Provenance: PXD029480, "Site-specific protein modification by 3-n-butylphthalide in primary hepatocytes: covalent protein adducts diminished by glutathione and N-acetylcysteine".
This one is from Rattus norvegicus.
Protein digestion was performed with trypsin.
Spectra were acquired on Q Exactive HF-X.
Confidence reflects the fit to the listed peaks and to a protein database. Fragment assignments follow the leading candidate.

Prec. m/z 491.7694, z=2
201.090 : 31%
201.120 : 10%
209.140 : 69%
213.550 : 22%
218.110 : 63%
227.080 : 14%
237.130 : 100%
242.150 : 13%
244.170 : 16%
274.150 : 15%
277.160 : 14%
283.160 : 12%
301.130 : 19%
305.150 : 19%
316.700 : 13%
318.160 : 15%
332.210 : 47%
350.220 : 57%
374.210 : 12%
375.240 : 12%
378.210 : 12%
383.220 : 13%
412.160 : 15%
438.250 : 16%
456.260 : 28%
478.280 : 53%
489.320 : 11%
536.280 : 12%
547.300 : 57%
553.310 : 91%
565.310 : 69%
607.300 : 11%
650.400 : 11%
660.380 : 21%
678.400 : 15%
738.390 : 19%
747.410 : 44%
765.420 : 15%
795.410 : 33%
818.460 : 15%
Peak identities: 218.110 -> y(2) | 305.150 -> y(3) | 237.130 -> b(2) | 350.220 -> b(3) | 478.280 -> b(4) | 565.310 -> b(5) | 283.160 -> b(5)²⁺ | 678.400 -> b(6) | 765.420 -> b(7) | 383.220 -> b(7)²⁺ | 201.090 -> y(2)-NH3 | 332.210 -> b(3)-H2O | 547.300 -> b(5)-H2O | 274.150 -> b(5)-H2O²⁺ | 660.380 -> b(6)-H2O | 747.410 -> b(7)-H2O | 374.210 -> b(7)-H2O²⁺ | 818.460 -> b(8)-H2O | 209.140 -> a(2) | 650.400 -> a(6) | 242.150 -> int. IQ
Match: HVIQSISAQ [0.99]
PTMs: none
Elemental formula: C42H71N13O14
Monoisotopic mass: 981.5243 Da
Precursor mass error: -0.1 ppm
Cleavages seen: 6 of 8
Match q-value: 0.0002